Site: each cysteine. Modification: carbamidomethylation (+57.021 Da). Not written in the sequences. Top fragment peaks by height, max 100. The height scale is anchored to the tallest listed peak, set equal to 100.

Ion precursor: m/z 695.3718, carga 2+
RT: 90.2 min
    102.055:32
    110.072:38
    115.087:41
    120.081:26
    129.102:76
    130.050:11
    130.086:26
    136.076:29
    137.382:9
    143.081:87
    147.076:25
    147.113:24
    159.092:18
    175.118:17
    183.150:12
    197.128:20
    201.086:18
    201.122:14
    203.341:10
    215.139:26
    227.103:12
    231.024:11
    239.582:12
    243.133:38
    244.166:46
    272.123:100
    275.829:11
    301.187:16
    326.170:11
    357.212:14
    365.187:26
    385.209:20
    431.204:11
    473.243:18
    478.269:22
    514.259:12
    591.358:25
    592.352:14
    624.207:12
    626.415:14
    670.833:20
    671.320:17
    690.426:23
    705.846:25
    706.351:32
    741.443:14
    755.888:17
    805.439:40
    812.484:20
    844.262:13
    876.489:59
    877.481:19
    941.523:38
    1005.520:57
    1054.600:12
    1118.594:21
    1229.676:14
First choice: AAEIEADVILM(ox)AK 0.99
Modifications: oxidation on M11
Formula: C60H104N14O21S
Theoretical neutral mass: 1388.7221 Da
Mass error: +5.0 ppm
Explained intensity: 60%
Bond coverage: 10 of 12
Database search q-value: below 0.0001
Observed mass: 1388.729 Da
Stretches of unproven order: M11-A12
Identified fragments: 272.123 [b3], 143.081 [b2], 129.102 [y1-H2O], 876.489 [y8], 1005.520 [y9], 115.087 [a2], 805.439 [y7], 243.133 [int(EI)], 941.523 [y9-CH4SO], 102.055 [imm E], 215.139 [int(EI-CO)], 365.187 [y3], 130.086 [y1-NH3], 591.358 [y5], 147.113 [y1], 690.426 [y6], 478.269 [y4], 1118.594 [y10], 385.209 [b4], 812.484 [y8-CH4SO], 201.086 [int(AE)], 301.187 [y3-CH4SO], 357.212 [a4], 201.122 [y2-NH3], 514.259 [b5]

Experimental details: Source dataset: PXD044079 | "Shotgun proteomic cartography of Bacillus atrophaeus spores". Sample species: Bacillus atrophaeus ATCC 9372. Recorded for this sample: strain: ATCC 9372; material: spores; extract: SDS-PAGE single band, trypsin digest. Cleavage enzyme: trypsin. Spectra from Q Exactive HF.